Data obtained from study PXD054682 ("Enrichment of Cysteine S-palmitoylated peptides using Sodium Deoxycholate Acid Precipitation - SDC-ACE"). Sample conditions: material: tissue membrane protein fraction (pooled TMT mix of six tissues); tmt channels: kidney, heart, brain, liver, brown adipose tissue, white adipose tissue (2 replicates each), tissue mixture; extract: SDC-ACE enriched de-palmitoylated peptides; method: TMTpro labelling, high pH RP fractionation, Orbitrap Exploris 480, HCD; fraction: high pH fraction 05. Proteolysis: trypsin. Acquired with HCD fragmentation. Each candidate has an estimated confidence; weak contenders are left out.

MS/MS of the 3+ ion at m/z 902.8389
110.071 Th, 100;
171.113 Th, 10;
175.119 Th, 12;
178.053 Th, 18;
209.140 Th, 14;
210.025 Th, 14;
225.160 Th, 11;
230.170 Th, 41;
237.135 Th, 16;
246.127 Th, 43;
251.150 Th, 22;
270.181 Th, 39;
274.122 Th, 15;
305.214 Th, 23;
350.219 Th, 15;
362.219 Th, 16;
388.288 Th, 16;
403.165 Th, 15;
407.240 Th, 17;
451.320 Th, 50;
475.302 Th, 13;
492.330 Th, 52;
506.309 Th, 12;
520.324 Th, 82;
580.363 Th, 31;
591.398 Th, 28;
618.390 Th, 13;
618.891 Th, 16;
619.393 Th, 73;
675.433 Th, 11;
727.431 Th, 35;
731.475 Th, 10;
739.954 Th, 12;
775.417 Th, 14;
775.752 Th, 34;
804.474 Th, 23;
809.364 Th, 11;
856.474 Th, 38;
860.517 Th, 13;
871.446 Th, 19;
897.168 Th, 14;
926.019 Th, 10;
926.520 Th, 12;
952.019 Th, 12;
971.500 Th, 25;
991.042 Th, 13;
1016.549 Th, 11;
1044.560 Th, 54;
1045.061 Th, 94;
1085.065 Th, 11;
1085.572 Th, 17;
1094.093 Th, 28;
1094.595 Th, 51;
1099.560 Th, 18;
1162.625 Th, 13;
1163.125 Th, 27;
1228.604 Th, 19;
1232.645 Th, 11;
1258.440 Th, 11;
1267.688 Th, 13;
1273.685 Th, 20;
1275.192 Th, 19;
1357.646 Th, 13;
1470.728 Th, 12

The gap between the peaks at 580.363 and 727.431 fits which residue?
The step is 147.068; phenylalanine (F) has residue mass 147.068 and matches it.

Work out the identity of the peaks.
immonium H at 110.071 | b2 at 171.113 | int. HV-CO at 209.140 | int. HV at 237.135 | int. LH at 251.150 | b3 at 270.181 | intact tag at 305.214 | int. VLH at 350.219 | int. GVLH at 407.240 | y1 at 451.320 | a5 at 492.330 | b5 at 520.324 | y2 at 580.363 | a6 at 591.398 | int. GQK(+304.21) at 618.390 | b9^2+ at 618.891 | b6 at 619.393 | b10^2+ at 675.433 | y3 at 727.431 | int. GQK(+304.21)L at 731.475 | b11^2+ at 739.954 | b8 at 804.474 | y4 at 856.474 | prec-NH3^3+ at 897.168 | b14^2+ at 926.019 | b14^2+ M+1 at 926.520 | y10^2+ at 952.019 | y5 at 971.500 | y12^2+ at 1044.560 | y12^2+ M+1 at 1045.061 | y13-NH3^2+ at 1085.572 | y13^2+ at 1094.093 | y13^2+ M+1 at 1094.595 | y6 at 1099.560 | y14^2+ at 1162.625 | y14^2+ M+1 at 1163.125 | y7 at 1228.604 | y8 at 1357.646 | y9 at 1470.728

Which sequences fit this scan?
LGVLHVGQK(+304.21)LEEQDEFEK(+304.21) [very high]